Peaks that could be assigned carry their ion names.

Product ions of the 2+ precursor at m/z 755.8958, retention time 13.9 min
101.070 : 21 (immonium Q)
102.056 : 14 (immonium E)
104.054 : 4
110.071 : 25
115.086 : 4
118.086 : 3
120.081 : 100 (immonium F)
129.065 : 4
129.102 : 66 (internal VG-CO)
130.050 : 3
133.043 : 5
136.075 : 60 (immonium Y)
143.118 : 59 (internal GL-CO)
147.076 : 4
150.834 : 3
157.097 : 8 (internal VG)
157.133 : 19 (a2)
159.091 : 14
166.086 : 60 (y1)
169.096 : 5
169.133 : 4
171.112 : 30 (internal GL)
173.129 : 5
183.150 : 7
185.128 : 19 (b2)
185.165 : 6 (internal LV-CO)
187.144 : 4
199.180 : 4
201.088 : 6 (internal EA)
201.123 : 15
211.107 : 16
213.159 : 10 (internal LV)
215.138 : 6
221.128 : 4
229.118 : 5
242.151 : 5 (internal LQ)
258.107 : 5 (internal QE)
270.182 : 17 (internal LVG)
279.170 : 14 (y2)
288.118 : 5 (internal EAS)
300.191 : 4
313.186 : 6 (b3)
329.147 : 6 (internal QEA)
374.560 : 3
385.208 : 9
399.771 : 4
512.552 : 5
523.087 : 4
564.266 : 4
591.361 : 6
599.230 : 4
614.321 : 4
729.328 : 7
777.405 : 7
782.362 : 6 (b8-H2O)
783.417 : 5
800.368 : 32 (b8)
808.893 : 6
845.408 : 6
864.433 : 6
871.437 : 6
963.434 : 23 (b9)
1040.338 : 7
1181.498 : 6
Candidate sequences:
* ALQEASEAYLVGLF (confidence 99%)
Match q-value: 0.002
Measured neutral mass: 1509.777 Da

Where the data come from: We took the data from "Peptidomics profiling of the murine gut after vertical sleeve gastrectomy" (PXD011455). Species sampled: Mus musculus. Protease treatment was omitted before the peptides were measured. MS instrument: Q Exactive.